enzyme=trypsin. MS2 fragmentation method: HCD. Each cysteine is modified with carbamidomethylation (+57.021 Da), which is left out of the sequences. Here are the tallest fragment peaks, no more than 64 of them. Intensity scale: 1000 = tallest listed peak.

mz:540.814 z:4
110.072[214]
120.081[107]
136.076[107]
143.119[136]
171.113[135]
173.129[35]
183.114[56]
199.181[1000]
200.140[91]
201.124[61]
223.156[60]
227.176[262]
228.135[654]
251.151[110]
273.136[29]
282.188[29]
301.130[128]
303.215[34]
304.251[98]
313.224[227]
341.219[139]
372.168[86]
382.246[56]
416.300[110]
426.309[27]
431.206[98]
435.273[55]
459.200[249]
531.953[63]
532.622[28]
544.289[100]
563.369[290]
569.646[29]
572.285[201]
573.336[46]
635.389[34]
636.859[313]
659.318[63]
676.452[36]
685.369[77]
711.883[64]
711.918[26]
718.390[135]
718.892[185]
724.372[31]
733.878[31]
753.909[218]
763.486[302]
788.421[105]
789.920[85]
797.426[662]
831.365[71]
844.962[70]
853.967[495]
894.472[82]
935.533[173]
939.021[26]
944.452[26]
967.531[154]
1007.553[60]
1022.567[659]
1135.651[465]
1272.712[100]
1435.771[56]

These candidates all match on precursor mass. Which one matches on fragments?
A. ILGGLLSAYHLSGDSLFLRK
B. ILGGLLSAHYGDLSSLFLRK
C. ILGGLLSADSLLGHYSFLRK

Candidate A, ILGGLLSAYHLSGDSLFLRK. Number of matched b and y ions: 23 for A, 20 for B and 16 for C.

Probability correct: 0.99
Fragment ions: {"y2+": 303.215, "y3+": 416.300, "y4+": 563.369, "y4++": 282.188, "y5+": 676.452, "y6+": 763.486, "y6++": 382.246, "y8+": 935.533, "y9+": 1022.567, "y10+": 1135.651, "y11+": 1272.712, "y11++": 636.859, "y12+": 1435.771, "y12++": 718.390, "y13++": 753.909, "y14++": 797.426, "y14+++": 531.953, "y15++": 853.967, "y15+++": 569.646, "y17++": 939.021, "y18++": 967.531, "b2+": 227.176, "b4+": 341.219, "y3-NH3++": 200.140, "y14-H2O++": 788.421, "y15-H2O++": 844.962, "a2+": 199.181, "a4+": 313.224, "int LG-CO": 143.119, "int LG": 171.113, "int LS-CO": 173.129, "int LS-H2O": 183.114, "int LS": 201.124, "int HL-CO": 223.156, "int LGG": 228.135, "int HL": 251.151, "int YH-CO": 273.136, "int YH": 301.130, "int AYH": 372.168, "int SAYH": 459.200, "immonium H": 110.072, "immonium F": 120.081, "immonium Y": 136.076, "y12++ iso1": 718.892}